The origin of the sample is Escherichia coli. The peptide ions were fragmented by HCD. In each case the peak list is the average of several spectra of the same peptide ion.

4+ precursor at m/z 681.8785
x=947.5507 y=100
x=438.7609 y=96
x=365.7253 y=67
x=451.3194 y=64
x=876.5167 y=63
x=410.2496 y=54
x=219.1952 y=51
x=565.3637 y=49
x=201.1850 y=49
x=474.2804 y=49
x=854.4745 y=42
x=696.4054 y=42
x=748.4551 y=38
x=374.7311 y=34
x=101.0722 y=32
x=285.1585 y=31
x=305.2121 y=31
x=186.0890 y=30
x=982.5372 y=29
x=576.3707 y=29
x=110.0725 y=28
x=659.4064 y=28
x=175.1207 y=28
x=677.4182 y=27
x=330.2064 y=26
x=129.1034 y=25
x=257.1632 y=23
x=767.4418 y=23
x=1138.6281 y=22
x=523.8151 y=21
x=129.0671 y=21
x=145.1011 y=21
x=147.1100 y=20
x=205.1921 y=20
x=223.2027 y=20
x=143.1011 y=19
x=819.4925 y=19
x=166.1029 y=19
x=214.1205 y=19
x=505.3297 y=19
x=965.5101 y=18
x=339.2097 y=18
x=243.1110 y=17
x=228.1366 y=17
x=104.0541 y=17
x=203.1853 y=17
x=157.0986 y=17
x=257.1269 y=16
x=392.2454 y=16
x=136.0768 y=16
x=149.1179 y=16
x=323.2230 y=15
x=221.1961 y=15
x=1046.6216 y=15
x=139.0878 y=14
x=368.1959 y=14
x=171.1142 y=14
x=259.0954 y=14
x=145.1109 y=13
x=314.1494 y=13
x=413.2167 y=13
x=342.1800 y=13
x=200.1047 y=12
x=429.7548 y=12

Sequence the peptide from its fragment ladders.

Precursor neutral mass is 2723.485 Da (m/z 681.8785, charge state 4+).

Reading from the C-terminal end, the y series starts at water plus a proton (19.018):
y1 451.3194: +432.3016 = K(+304.21)
y2 565.3637: +114.0443 = N
y3 696.4054: +131.0417 = M
y4 767.4418: +71.0364 = A
y5 854.4745: +87.0327 = S
y6 982.5372: +128.0627 = Q
y(n) 1138.6281: +156.0909 = a gap, perhaps R, or G + V
Last y ion to whole peptide (MH+): 1585.86 = a gap that this step does not resolve

b series from the N-terminal end, starting value H+ (1.007):
b1 392.2454: +391.2381 = S with the terminal +304.21
b2 505.3297: +113.0843 = L/I
b3 576.3707: +71.0410 = A
b4 677.4182: +101.0475 = T
b5 748.4551: +71.0369 = A
b6 819.4925: +71.0374 = A
b7 876.5167: +57.0242 = G
b8 947.5507: +71.0340 = A
b9 1046.6216: +99.0709 = V

Given the precursor mass, the b ion at 1046.6216 and the y ion at 1138.6281 break bonds that are 540.25 apart: a gap that this step does not resolve

Putting the steps together: [iTRAQ8plex]-SLATAAGAV<gap 540.25><gap 156.0909>QSAMNK[iTRAQ8plex]. This is not a full sequence. Each L may be isoleucine.

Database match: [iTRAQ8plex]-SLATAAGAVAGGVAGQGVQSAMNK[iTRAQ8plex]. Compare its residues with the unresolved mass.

AGGVAGQ weighs 540.266, for the gap of 540.25.
GV weighs 156.090, for the gap of 156.0909.
Whole peptide: calculated 2723.485 Da, measured 2723.485.

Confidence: almost certain, 99%
Explained peaks: 451.3194 = y1, 565.3637 = y2, 696.4054 = y3, 767.4418 = y4, 854.4745 = y5, 982.5372 = y6, 1138.6281 = y8, 392.2454 = b1, 505.3297 = b2, 576.3707 = b3, 677.4182 = b4, 748.4551 = b5, 819.4925 = b6, 876.5167 = b7, 947.5507 = b8, 1046.6216 = b9, 965.5101 = y6-NH3, 659.4064 = b4-H2O, 186.0890 = int AGG, 200.1047 = int AAG, 214.1205 = int GGV, 228.1366 = int GAV, 243.1110 = int GQG, 257.1269 = int AGQ, 285.1585 = int QGV, 314.1494 = int AGQG, 342.1800 = int GQGV, 413.2167 = int QGVQ, 101.0722 = imm Q, 104.0541 = imm M, 305.2121 = intact tag